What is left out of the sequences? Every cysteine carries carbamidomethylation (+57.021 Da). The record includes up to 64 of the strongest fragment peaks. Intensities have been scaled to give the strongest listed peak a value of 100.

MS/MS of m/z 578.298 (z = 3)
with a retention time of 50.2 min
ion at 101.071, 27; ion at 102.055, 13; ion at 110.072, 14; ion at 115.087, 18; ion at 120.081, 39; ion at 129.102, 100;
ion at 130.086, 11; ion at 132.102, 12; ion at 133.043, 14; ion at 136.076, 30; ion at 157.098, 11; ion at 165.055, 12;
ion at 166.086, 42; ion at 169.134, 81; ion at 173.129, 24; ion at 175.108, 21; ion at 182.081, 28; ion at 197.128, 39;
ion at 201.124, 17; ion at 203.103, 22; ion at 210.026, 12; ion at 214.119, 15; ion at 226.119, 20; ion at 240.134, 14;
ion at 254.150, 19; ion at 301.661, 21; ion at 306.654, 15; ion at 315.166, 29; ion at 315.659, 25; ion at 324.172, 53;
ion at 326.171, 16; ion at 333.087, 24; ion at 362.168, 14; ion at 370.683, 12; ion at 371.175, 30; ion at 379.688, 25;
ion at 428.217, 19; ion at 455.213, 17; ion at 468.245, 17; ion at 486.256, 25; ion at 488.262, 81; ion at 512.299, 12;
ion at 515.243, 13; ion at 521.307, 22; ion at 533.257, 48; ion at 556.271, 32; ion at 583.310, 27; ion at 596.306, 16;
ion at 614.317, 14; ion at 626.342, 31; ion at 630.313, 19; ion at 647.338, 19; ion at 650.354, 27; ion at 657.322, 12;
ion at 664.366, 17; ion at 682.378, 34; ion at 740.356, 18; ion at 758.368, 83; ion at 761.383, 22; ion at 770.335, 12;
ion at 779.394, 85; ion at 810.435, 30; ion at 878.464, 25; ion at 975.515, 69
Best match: TTKDSPQPVEEKVGAF, almost certain, 99%
Modified residues: none
Molecular formula: C76H121N19O27
Bonds covered: 9 of 15
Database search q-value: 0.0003
Identified fragments:
101.071,Q immonium
102.055,E immonium
120.081,F immonium
157.098,b3-H2O²⁺
166.086,y1
169.134,internal PV-CO
175.108,a2
197.128,internal PV
203.103,b2
226.119,internal PQ
306.654,b6-H2O²⁺
315.659,b6²⁺
326.171,internal PVE
370.683,b7-H2O²⁺
371.175,b7-NH3²⁺
379.688,b7²⁺
428.217,b8²⁺
455.213,internal PVEE
486.256,internal VEEK
488.262,y9²⁺
515.243,b5-H2O
521.307,y5
533.257,b5
583.310,internal PVEEK
630.313,b6
650.354,y6
682.378,internal PVEEKV
740.356,b7-H2O
758.368,b7
761.383,y7-H2O
779.394,y7
878.464,y8
975.515,y9

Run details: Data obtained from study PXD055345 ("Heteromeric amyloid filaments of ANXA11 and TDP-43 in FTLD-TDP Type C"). The origin of the sample is Homo sapiens. Sample conditions: material: prefrontal cortex, sarkosyl-insoluble filament extract; clinical group: FTLD-TDP type C; extract: sarkosyl-insoluble, chymotrypsin digest; fraction: 1. Proteins were digested with chymotrypsin. Spectra were acquired by HCD fragmentation; the instrument was Q Exactive Plus.